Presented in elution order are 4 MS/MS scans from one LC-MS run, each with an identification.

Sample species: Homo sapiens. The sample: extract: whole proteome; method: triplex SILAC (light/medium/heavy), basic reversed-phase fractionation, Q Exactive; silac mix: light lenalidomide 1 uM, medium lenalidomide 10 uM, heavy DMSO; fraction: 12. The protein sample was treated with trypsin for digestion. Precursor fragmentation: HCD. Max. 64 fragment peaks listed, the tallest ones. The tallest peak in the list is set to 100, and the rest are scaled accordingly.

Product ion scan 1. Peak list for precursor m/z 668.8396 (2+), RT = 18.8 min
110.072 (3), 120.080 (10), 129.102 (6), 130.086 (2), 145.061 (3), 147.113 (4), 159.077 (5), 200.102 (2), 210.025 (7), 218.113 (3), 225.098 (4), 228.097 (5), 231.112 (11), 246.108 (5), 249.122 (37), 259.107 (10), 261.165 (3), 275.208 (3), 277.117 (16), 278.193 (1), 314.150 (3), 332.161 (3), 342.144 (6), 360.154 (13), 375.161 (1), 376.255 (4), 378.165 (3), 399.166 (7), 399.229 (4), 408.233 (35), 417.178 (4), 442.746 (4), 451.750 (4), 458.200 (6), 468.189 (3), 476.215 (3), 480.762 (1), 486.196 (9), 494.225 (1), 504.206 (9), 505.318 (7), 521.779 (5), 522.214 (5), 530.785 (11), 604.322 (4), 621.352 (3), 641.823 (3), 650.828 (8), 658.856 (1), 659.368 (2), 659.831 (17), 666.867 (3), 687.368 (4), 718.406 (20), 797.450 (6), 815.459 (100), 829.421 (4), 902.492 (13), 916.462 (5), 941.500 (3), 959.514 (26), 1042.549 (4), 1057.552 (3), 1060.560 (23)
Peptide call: EFTGSPPSSATKK (high)
Order not shown by the fragments: S8-A10
Fragment annotation:
* 147.113 = y1
* 275.208 = y2
* 376.255 = y3
* 621.352 = y6
* 718.406 = y7
* 815.459 = y8
* 408.233 = y8^2
* 902.492 = y9
* 451.750 = y9^2
* 959.514 = y10
* 1060.560 = y11
* 530.785 = y11^2
* 604.322 = y12^2
* 277.117 = b2
* 378.165 = b3
* 522.214 = b5
* 129.102 = y1-H2O
* 130.086 = y1-NH3
* 797.450 = y8-H2O
* 399.229 = y8-H2O^2
* 442.746 = y9-H2O^2
* 941.500 = y10-H2O
* 1042.549 = y11-H2O
* 521.779 = y11-H2O^2
* 259.107 = b2-H2O
* 360.154 = b3-H2O
* 417.178 = b4-H2O
* 504.206 = b5-H2O
* 249.122 = a2
* 494.225 = a5
* 659.831 = precursor-H2O^2
* 145.061 = internal GS
* 159.077 = internal TG
* 228.097 = internal TGS-H2O
* 246.108 = internal TGS
* 120.080 = immonium F

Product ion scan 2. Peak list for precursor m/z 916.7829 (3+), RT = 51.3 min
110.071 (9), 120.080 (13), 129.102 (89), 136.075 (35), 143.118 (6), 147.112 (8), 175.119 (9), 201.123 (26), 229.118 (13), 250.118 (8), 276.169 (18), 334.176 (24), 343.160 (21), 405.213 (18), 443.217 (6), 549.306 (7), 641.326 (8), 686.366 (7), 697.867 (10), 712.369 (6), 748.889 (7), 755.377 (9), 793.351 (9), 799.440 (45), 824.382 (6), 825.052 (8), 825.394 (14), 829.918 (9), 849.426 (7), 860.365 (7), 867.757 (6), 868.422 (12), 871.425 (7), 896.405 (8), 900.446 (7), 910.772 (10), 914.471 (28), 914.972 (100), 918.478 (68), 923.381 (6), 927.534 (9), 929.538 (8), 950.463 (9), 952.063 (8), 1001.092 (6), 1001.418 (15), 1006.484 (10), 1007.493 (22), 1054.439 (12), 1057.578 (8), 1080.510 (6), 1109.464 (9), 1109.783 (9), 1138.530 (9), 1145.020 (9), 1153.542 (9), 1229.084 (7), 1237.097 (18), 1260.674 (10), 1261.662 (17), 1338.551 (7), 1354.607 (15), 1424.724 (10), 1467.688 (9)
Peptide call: FKGKEETEGFKIDTMGTYHGMTLK (high)
Order not shown by the fragments: G3-E8, G20-L23
Fragment annotation:
* 147.112 = y1
* 549.306 = y5
* 686.366 = y6
* 849.426 = y7
* 950.463 = y8
* 1007.493 = y9
* 1138.530 = y10
* 1354.607 = y12
* 1467.688 = y13
* 900.446 = y16^2
* 1237.097 = y22^2
* 867.757 = y23^3
* 276.169 = b2
* 1006.484 = b9
* 1153.542 = b10
* 641.326 = b11^2
* 697.867 = b12^2
* 755.377 = b13^2
* 871.425 = b15^2
* 129.102 = y1-H2O
* 910.772 = precursor-H2O^3
* 110.071 = immonium H
* 120.080 = immonium F
* 136.075 = immonium Y

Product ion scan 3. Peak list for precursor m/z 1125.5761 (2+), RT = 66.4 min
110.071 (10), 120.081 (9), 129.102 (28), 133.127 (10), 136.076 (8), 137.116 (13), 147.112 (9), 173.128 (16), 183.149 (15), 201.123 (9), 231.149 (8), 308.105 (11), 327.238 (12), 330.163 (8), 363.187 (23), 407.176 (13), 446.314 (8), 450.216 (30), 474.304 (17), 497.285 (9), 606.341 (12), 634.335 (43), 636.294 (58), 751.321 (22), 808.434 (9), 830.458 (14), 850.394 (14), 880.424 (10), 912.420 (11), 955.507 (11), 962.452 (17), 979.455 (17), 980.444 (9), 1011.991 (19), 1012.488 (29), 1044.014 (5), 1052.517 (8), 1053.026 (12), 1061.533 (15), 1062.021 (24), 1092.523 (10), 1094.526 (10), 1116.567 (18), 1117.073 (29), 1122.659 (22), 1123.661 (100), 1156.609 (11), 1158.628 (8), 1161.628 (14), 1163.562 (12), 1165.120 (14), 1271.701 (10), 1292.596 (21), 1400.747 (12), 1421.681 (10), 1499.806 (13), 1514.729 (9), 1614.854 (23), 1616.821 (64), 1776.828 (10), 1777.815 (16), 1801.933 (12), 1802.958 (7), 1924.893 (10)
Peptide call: KVVFC(cam)PVKEALEVDWSSEK (high)
Order not shown by the fragments: P6-V7, S17-E18
Fragment annotation:
* 147.112 = y1
* 363.187 = y3
* 450.216 = y4
* 636.294 = y5
* 751.321 = y6
* 850.394 = y7
* 1092.523 = y9
* 1163.562 = y10
* 1292.596 = y11
* 1616.821 = y14
* 1776.828 = y15
* 962.452 = y16^2
* 1011.991 = y17^2
* 1061.533 = y18^2
* 327.238 = b3
* 474.304 = b4
* 634.335 = b5
* 830.458 = b7
* 1158.628 = b10
* 1271.701 = b11
* 1400.747 = b12
* 1499.806 = b13
* 1614.854 = b14
* 1052.517 = b18^2
* 129.102 = y1-H2O
* 880.424 = y15-NH3^2
* 1053.026 = y18-NH3^2
* 1044.014 = b18-NH3^2
* 446.314 = a4
* 606.341 = a5
* 1116.567 = precursor-H2O^2
* 1117.073 = precursor-NH3^2
* 308.105 = internal FC(cam)
* 407.176 = internal VFC(cam)
* 120.081 = immonium F
* 1012.488 = y17^2 iso1

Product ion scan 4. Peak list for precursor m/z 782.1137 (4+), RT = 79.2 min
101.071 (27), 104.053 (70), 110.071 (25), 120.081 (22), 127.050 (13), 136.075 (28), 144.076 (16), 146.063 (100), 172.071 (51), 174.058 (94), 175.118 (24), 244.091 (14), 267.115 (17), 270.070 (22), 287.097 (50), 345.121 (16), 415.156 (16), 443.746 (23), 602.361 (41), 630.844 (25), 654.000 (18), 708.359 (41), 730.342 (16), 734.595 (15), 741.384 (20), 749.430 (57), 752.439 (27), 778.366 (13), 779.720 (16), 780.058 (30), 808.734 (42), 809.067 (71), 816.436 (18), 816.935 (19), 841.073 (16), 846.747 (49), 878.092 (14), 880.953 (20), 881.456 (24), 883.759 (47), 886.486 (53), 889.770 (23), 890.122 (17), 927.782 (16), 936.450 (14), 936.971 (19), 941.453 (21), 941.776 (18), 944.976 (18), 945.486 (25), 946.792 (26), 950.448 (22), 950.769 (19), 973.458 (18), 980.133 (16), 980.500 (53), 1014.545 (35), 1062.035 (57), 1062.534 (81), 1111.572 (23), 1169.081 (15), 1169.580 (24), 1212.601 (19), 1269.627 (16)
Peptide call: (ac)-MNGDQNSDVYAQEKQDFVQHFSQIVR (high)
Order not shown by the fragments: D4-Q5, K14-D16, F17-V18, S22-V25
Fragment annotation:
* 175.118 = y1
* 602.361 = y5
* 749.430 = y6
* 886.486 = y7
* 443.746 = y7^2
* 1014.545 = y8
* 630.844 = y10^2
* 816.436 = y13^2
* 880.953 = y14^2
* 944.976 = y15^2
* 980.500 = y16^2
* 654.000 = y16^3
* 1062.035 = y17^2
* 708.359 = y17^3
* 1111.572 = y18^2
* 741.384 = y18^3
* 1169.081 = y19^2
* 779.720 = y19^3
* 1212.601 = y20^2
* 808.734 = y20^3
* 1269.627 = y21^2
* 846.747 = y21^3
* 927.782 = y23^3
* 946.792 = y24^3
* 174.058 = b1
* 345.121 = b3
* 146.063 = a1
* 144.076 = internal NG-CO
* 172.071 = internal NG
* 244.091 = internal DQ
* 287.097 = internal NGD
* 415.156 = internal NGDQ
* 101.071 = immonium Q
* 104.053 = immonium M
* 110.071 = immonium H
* 120.081 = immonium F
* 136.075 = immonium Y
* 780.058 = y19^3 iso1
* 809.067 = y20^3 iso1
* 816.935 = y13^2 iso1
* 881.456 = y14^2 iso1
* 945.486 = y15^2 iso1
* 1062.534 = y17^2 iso1
* 1169.580 = y19^2 iso1